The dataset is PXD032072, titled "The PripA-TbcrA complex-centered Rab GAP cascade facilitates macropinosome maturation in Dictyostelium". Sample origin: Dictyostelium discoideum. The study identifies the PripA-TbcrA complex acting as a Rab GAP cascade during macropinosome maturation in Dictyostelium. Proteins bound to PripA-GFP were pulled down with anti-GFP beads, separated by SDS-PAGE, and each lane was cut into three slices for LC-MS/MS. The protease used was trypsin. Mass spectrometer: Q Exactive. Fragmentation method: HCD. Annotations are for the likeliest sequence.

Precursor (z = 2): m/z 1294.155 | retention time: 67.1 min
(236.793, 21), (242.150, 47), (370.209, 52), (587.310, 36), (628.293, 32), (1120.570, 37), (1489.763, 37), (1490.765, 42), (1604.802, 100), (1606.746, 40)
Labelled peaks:
- 587.310: y4
- 1120.570: y8
- 1490.765: y11 +QLE
- 1604.802: y12 +N
- 242.150: b2 +IQ
- 370.209: b3 +Q
Likeliest peptide: IQQIEELENQLEQ[+0.9840]QLYQFHR
Confidence: 30%
Alternatives: IQQIEELEN[+0.9840]QLEQQLYQFHR (25%); IQQIEELENQLEQQ[+0.9840]LYQFHR (25%); IQQIEELENQLEQQLYQ[+0.9840]FHR (5%)
Localization is not certain.
Protein match: PH domain-containing protein DDB_G0275795 (DDB_G0275795, Q1ZXL0)
Precursor neutral mass: 2586.295 Da